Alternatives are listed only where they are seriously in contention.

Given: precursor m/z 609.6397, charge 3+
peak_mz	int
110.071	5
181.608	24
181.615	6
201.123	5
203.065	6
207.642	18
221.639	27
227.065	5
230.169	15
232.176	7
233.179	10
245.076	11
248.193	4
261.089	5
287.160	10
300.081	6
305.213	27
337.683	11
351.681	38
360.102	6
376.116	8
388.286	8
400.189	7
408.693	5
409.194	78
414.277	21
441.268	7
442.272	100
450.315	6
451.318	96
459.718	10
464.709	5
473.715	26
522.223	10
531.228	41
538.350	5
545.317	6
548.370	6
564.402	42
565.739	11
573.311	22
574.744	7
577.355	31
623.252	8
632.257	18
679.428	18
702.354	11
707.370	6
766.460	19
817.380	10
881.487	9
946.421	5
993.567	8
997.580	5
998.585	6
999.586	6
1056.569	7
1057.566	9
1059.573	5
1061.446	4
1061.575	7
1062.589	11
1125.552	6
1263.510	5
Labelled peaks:
- 110.071: imm H
- 203.065: internal-DS
- 221.639: b1++
- 227.065: internal-ED-H2O
- 245.076: internal-ED
- 261.089: internal-ME
- 287.160: b2++
- 305.213: cleaved tag
- 351.681: b3++
- 360.102: internal-DED
- 376.116: internal-MED
- 400.189: b4-H2O++
- 409.194: b4++
- 414.277: a1
- 442.272: b1
- 451.318: y1
- 464.709: b5-H2O++
- 473.715: b5++
- 522.223: b6-H2O++
- 531.228: b6++
- 545.317: a2
- 564.402: y2
- 565.739: b7-H2O++
- 573.311: b2
- 574.744: b7++
- 623.252: b8-H2O++
- 632.257: b8++
- 679.428: y3
- 702.354: b3
- 766.460: y4
- 817.380: b4
- 881.487: y5
- 946.421: b5
- 1061.446: b6
- 1125.552: y7
- 1263.510: b8
What it could be: {"(tmtpro)-HMEDEDSDLK(tmtpro)": "very strong"}
PTMs: a TMTpro tag on the N-terminus and a TMTpro tag on K10
Chemical formula: C64[13C]14H125N15[15N]4O28S
Explained intensity: 74%
Cleavages seen: 9 of 9
Organism: Homo sapiens
Neutral mass: 1825.897 Da

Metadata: Derived from Homo sapiens. The protease here was trypsin. MS2 spectra: HCD, acquired on Orbitrap Eclipse.